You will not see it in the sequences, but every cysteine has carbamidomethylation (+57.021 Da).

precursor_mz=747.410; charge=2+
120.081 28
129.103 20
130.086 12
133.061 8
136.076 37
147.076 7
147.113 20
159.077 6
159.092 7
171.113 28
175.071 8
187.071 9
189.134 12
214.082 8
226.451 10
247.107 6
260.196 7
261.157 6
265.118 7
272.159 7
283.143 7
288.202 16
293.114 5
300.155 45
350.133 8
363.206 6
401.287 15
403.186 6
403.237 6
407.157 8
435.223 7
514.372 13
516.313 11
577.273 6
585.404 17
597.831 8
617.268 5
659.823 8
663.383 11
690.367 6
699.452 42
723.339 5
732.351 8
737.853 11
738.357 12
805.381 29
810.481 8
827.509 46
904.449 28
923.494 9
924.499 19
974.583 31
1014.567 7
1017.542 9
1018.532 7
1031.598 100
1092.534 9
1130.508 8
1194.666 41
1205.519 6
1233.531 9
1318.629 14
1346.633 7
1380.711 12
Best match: LGEYGFQNAILVR(+14.02), 45%; else LGEYGFQNALIVR(+14.02), 45%
The sequence fits with Ile and with Leu.
Annotation, taking the likeliest candidate: y1 (189.13), y2 (288.20), y3 (401.29), y4 (514.37), y5 (585.40), y6 (699.45), y7 (827.51), y8 (974.58), y9 (1031.60), y10 (1194.67), y10(2+) (597.83), y12 (1380.71), b2 (171.11), b3 (300.16), y7-NH3 (810.48), y9-NH3 (1014.57), a3 (272.16), int GE-CO (159.08), int GE (187.07), int EY-CO (265.12), int EY (293.11), int GEY (350.13), int GEYG (407.16), Imm-F (120.08), Imm-Y (136.08)

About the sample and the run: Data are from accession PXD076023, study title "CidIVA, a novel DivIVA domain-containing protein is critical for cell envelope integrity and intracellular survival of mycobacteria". The sample was digested using trypsin. Instrument = orbitrap; fragmentation = HCD.